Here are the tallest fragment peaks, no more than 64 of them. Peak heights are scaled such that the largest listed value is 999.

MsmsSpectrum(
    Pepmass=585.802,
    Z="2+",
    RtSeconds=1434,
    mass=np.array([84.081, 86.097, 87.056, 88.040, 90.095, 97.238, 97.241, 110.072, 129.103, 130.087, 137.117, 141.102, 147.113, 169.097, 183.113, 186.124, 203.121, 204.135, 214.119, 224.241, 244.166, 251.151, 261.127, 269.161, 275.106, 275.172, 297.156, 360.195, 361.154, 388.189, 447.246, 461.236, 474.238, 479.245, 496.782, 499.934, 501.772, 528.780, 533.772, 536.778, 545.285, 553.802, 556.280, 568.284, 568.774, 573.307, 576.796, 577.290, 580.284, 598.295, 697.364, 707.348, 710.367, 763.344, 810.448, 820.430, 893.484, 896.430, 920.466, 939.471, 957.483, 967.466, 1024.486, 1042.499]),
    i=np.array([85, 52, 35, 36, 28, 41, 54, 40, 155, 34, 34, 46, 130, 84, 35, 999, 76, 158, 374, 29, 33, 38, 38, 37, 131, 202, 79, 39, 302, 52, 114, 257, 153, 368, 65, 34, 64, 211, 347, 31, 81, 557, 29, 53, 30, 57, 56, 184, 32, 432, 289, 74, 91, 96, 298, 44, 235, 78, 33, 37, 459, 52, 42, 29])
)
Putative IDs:
1. NVM(ox)LVHGEAGK (0.99)
Cleavages seen: 9 of 10 | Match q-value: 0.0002 | Taxon: Drosophila melanogaster | Order not shown by the fragments: G7-E8
Fragment annotation:
84.081 imm K-NH3
86.097 imm L/I
87.056 a1
110.072 imm H
129.103 y1-H2O
130.087 y1-NH3
147.113 y1
186.124 a2
204.135 y2
214.119 b2
261.127 int. M(ox)L
275.172 y3
297.156 b3-CH4SO
360.195 int. VM(ox)L
361.154 b3
447.246 y9-CH4SO^2
461.236 y5
474.238 b4
479.245 y9^2
496.782 y10-CH4SO^2
528.780 y10^2
553.802 precursor-CH4SO^2
556.280 b5-NH3
573.307 b5
576.796 precursor-H2O^2
577.290 precursor-NH3^2
580.284 y6-H2O
598.295 y6
697.364 y7
710.367 b6
810.448 y8
893.484 y9-CH4SO
896.430 b8
939.471 y9-H2O
957.483 y9
967.466 b9
1024.486 b10

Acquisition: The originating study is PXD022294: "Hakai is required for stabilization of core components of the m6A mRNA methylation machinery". Organism(s): Drosophila melanogaster. Experimental condition: strain: S2R+; material: cells; silac mix: Hakai knockdown (heavy) vs lacZ control knockdown (light), forward. Peptides were produced with trypsin as the protease. Spectra were recorded on Q Exactive Plus using HCD fragmentation.